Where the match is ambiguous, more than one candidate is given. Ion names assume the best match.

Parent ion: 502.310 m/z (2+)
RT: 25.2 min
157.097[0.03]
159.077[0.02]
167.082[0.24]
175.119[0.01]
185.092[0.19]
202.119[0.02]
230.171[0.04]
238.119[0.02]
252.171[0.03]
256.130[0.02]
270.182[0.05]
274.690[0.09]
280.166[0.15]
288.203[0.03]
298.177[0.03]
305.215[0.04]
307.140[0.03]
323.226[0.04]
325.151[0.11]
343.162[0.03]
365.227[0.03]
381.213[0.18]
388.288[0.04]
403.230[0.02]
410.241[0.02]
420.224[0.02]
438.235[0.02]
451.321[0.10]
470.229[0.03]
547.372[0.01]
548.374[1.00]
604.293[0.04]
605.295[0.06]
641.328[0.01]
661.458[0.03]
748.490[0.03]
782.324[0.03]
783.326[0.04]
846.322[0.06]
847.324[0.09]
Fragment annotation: 451.321: y1 +K[TMTpro], 548.374: y2 +P, 661.458: y3 +I, 748.490: y4 +S, 159.077: b2 +SA, 256.130: b3 +P, 343.162: b4 +S, 238.119: b3-18, 325.151: b4-18, 438.235: b5-18, 157.097: internal-PS-28, 167.082: internal-PS-18, 185.092: internal-PS, 280.166: internal-PSI-18, 298.177: internal-PSI, 305.215: intact tag
Best match: SAPSIPK[TMTpro]
Match confidence: 98%
Not ruled out: -
Modified residues: a TMTpro tag on K7; Elemental formula: C39[13C]7H79N9[15N]2O13; Theoretical neutral mass: 1002.6034 Da; Intensity explained: 67%; Bonds covered: 5 of 6; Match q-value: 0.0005; From protein: Malate dehydrogenase, cytoplasmic (Mdh1, P14152); Protein positions: 143-149; Species: Mus musculus; Neutral mass: 1002.605 Da; Residues whose order the peaks leave open: S1-A2

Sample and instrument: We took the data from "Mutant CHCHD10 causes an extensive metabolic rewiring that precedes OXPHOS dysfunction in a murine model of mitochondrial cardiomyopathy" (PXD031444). Organism: Mus musculus. The sample: material: heart. Protein cleavage by trypsin. Spectra were acquired by HCD fragmentation; the instrument was Orbitrap Fusion Lumos.